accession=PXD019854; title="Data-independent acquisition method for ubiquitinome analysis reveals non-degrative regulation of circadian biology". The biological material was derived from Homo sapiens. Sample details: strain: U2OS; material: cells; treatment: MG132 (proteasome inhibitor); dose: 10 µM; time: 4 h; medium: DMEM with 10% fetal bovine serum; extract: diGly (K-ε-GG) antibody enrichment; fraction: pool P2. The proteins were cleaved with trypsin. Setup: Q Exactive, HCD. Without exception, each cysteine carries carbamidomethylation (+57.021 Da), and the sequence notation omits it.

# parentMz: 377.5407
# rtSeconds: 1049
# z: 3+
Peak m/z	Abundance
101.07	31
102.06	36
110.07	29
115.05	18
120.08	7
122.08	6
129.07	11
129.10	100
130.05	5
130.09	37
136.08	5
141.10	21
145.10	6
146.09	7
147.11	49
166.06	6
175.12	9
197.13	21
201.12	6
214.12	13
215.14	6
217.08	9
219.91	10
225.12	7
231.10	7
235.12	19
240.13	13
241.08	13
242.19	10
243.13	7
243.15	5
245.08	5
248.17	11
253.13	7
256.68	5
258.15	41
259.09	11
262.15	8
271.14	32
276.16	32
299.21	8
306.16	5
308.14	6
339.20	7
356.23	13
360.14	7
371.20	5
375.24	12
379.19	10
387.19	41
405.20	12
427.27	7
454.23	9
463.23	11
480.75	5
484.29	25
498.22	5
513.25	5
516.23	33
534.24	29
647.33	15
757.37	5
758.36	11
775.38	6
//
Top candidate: LK[GG]QLEEEK, 75%; IK[GG]QLEEEK, 20%
The I/L forms fit the peaks equally well.
Neutral mass: 1129.600 Da
Fragment ions for the first candidate: 129.10 = y1-H2O+; 147.11 = y1+; 387.19 = y3-H2O+; 258.15 = y2-H2O+; 130.09 = y1-NH3+; 102.06 = Imm-E; 516.23 = y4-H2O+; 276.16 = y2+; 101.07 = Imm-Q; 534.24 = y4+; 484.29 = b3+; 647.33 = y5+; 356.23 = b2+; 405.20 = y3+; 758.36 = y6-NH3+; 379.19 = y6-H2O++; 339.20 = b2-NH3+; 775.38 = y6+; 757.37 = y6-H2O+